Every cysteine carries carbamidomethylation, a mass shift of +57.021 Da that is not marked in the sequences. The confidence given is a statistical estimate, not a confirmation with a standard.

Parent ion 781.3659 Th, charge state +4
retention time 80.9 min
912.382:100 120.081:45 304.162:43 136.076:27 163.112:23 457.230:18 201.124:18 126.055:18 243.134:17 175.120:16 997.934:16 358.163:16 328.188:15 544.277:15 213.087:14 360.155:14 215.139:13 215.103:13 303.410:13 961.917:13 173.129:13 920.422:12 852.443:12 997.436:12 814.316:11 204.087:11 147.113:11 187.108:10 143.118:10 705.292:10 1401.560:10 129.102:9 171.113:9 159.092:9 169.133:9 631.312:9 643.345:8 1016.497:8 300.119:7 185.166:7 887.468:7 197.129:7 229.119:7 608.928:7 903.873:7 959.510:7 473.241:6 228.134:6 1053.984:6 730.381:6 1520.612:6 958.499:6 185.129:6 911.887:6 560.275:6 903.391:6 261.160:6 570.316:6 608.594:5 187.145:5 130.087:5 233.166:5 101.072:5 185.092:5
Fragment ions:
| m/z | ion |
|---|---|
| 175.120 | y1 |
| 304.162 | y2 |
| 814.316 | y14++ |
| 912.382 | y16++ |
| 608.594 | y16+++ |
| 961.917 | y17++ |
| 997.436 | y18++ |
| 1053.984 | y19++ |
| 215.103 | b2 |
| 328.188 | b3 |
| 457.230 | b4 |
| 570.316 | b5 |
| 1016.497 | b9 |
| 903.873 | y16-NH3++ |
| 187.108 | a2 |
| 143.118 | AV-CO internal |
| 169.133 | VP-CO internal |
| 171.113 | AV internal |
| 173.129 | IS-CO internal |
| 185.092 | SP internal |
| 185.129 | LA internal |
| 197.129 | VP internal |
| 201.124 | IS internal |
| 213.087 | PD internal |
| 215.139 | LE-CO internal |
| 229.119 | DL internal |
| 233.166 | FL-CO internal |
| 243.134 | LE internal |
| 261.160 | FL internal |
| 300.119 | SPD internal |
| 358.163 | DLE internal |
| 360.155 | PDF internal |
| 473.241 | PDFL internal |
| 544.277 | PDFLA internal |
| 643.345 | PDFLAV internal |
| 120.081 | imm. F |
| 608.928 | y16+++ iso1 |
| 997.934 | y18++ iso1 |
Proposed sequence: VDLEISPDFLAVPVGGHENSHCICGN[+0.9840]ER
How sure: 0.80
Not ruled out: VDLEISPDFLAVPVGGHEN[+0.9840]SHCICGNER 0.05
Source protein: Pregnancy zone protein (Pzp, Q61838); Species: Mus musculus

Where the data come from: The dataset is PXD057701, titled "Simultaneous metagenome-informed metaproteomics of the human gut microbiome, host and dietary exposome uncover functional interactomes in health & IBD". Species in the dataset: Homo sapiens and Mus musculus. Proteins were subjected to digestion with trypsin. Note that fragmentation was by HCD.